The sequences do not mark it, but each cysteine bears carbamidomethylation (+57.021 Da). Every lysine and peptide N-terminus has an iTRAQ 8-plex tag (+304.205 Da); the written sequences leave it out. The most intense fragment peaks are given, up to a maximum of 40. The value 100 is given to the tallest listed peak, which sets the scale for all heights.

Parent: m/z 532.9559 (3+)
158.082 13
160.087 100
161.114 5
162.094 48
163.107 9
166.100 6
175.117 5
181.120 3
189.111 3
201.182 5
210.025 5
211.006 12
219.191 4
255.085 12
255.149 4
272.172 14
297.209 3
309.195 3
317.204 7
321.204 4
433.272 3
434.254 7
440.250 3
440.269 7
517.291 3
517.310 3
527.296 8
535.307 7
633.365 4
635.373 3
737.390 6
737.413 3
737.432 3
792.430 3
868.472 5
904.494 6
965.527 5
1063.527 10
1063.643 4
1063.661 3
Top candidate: ETPPGGNLSPAPR (prob. 99%)
Modified residues: only the fixed ones
Theoretical neutral mass: 1595.8574 Da
Error: -7.2 ppm
Share of listed intensity explained: 20%
Backbone bonds with an ion: 8 of 12
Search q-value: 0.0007
Protein match: Protein PRRC2A (Prrc2a, Q7TSC1)
Location: 994-1006
Peak annotations:
mz,ion
175.117,y1
272.172,y2
440.269,y4
527.296,y5
868.472,y9
965.527,y10
434.254,b1
535.307,b2
255.149,y2-NH3
737.390,y7-NH3
517.291,b2-H2O

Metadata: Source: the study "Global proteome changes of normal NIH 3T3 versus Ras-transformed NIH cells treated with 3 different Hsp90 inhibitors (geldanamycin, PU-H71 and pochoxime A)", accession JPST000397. Species: Mus musculus. The sample: material: cultured fibroblast cells; time: 24 h treatment; medium: DMEM with 10% fetal bovine serum; mixed in run: normal NIH-3T3 and Ras-transformed NIH-3T3 cells treated with vehicle (DMSO), geldanamycin, PU-H71 or pochoxime A. The peptides come from proteins digested with trypsin. The spectra were recorded on TripleTOF 5600.